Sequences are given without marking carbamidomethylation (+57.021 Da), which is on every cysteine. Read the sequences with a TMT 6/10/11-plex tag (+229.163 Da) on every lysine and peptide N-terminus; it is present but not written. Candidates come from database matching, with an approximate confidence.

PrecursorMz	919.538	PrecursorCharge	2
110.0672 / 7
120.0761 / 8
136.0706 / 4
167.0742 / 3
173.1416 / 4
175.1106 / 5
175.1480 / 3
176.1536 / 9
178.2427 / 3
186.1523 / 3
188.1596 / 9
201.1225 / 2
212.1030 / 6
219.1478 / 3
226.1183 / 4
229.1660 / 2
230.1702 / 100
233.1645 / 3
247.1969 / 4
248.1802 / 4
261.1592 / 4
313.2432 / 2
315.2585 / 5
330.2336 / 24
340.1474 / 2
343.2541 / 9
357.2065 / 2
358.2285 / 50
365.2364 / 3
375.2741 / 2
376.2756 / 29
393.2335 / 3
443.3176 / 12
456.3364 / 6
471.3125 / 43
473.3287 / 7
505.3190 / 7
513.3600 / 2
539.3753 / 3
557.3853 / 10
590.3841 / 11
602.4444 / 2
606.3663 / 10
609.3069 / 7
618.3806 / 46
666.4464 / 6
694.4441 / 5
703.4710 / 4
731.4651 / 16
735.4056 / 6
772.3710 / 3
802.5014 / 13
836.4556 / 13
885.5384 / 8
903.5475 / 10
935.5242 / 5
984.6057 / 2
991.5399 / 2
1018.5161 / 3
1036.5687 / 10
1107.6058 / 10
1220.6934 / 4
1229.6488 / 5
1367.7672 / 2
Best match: QLFIATVTETEK
Reliability: confident, 99%
Modified residues: only the fixed ones
Chemical formula: C78[13C]8H142N16[15N]2O25
Theoretical neutral mass: 1837.0603 Da
Explained intensity: 72%
Bond coverage: 11 of 11
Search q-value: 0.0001
Fragment matches: {"y1": 376.2756, "y2": 505.3190, "y3": 606.3663, "y4": 735.4056, "y5": 836.4556, "y6": 935.5242, "y7": 1036.5687, "y8": 1107.6058, "y9": 1220.6934, "y10": 1367.7672, "b1": 358.2285, "b2": 471.3125, "b3": 618.3806, "b4": 731.4651, "b5": 802.5014, "b6": 903.5475, "b6-H2O": 885.5384, "b7-H2O": 984.6057, "a1": 330.2336, "a2": 443.3176, "a3": 590.3841, "a4": 703.4710, "internal-TV": 201.1225, "internal-LF-CO": 233.1645, "internal-LF": 261.1592, "cleaved tag": 230.1702}

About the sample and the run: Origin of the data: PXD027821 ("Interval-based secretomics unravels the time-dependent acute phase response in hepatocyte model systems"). Sampled organism(s): Homo sapiens. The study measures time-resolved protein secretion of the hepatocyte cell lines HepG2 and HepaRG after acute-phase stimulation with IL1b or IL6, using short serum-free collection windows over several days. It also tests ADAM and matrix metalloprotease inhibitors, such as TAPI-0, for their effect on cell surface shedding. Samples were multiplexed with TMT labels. Recorded for this sample: material: secretome (cell culture supernatant). Digestion of the proteins employed trypsin. The data come from Q Exactive.